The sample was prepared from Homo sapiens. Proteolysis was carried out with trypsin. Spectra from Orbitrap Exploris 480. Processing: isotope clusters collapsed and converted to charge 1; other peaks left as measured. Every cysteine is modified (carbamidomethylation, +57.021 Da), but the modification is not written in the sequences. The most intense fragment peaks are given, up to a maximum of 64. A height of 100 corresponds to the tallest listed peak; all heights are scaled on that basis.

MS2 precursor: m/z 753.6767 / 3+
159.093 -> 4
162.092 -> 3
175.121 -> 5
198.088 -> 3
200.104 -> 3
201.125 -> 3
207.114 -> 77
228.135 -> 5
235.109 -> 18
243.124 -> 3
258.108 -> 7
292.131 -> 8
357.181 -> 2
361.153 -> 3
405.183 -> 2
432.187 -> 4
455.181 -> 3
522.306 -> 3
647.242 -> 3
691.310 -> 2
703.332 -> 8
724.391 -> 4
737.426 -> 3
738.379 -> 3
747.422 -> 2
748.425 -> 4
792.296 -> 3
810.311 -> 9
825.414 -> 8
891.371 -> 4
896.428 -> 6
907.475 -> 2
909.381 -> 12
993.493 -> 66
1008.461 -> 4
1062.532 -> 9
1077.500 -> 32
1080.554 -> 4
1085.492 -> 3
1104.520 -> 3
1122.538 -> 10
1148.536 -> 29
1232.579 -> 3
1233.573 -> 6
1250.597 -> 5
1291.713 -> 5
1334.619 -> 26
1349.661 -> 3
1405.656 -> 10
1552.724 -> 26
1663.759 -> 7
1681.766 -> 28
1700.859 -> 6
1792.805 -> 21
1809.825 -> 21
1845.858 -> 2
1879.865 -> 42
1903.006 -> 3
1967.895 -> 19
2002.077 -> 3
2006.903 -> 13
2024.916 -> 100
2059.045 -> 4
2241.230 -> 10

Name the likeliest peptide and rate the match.
- SFGSAQEFAWAHDSSEYAIR, 99%

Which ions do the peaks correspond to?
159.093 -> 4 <imm W>
162.092 -> 3 <?>
175.121 -> 5 <y1>
198.088 -> 3 <?>
200.104 -> 3 <int(AQ)>
201.125 -> 3 <?>
207.114 -> 77 <a2>
228.135 -> 5 <?>
235.109 -> 18 <b2>
243.124 -> 3 <?>
258.108 -> 7 <int(QE)>
292.131 -> 8 <b3>
357.181 -> 2 <?>
361.153 -> 3 <b4-H2O>
405.183 -> 2 <?>
432.187 -> 4 <b5-H2O>
455.181 -> 3 <?>
522.306 -> 3 <y4>
647.242 -> 3 <?>
691.310 -> 2 <?>
703.332 -> 8 <y12^2>
724.391 -> 4 <?>
737.426 -> 3 <?>
738.379 -> 3 <y6>
747.422 -> 2 <?>
748.425 -> 4 <?>
792.296 -> 3 <?>
810.311 -> 9 <?>
825.414 -> 8 <y7>
891.371 -> 4 <?>
896.428 -> 6 <?>
907.475 -> 2 <?>
909.381 -> 12 <?>
993.493 -> 66 <?>
1008.461 -> 4 <?>
1062.532 -> 9 <?>
1077.500 -> 32 <y9>
1080.554 -> 4 <?>
1085.492 -> 3 <?>
1104.520 -> 3 <?>
1122.538 -> 10 <?>
1148.536 -> 29 <y10>
1232.579 -> 3 <?>
1233.573 -> 6 <?>
1250.597 -> 5 <?>
1291.713 -> 5 <?>
1334.619 -> 26 <y11>
1349.661 -> 3 <?>
1405.656 -> 10 <y12>
1552.724 -> 26 <y13>
1663.759 -> 7 <y14-H2O>
1681.766 -> 28 <y14>
1700.859 -> 6 <?>
1792.805 -> 21 <y15-NH3>
1809.825 -> 21 <y15>
1845.858 -> 2 <?>
1879.865 -> 42 <?>
1903.006 -> 3 <?>
1967.895 -> 19 <y17>
2002.077 -> 3 <?>
2006.903 -> 13 <y18-H2O>
2024.916 -> 100 <y18>
2059.045 -> 4 <?>
2241.230 -> 10 <?>

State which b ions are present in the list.
b2 and b3.

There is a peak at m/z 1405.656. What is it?
The ion y12 accounts for m/z 1405.656: the last 12 residues (AWAHDSSEYAIR), charge 1+.

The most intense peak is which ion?
The peak at m/z 2024.916 is the ion y18, which here means the last 18 residues (GSAQEFAWAHDSSEYAIR), charge 1+.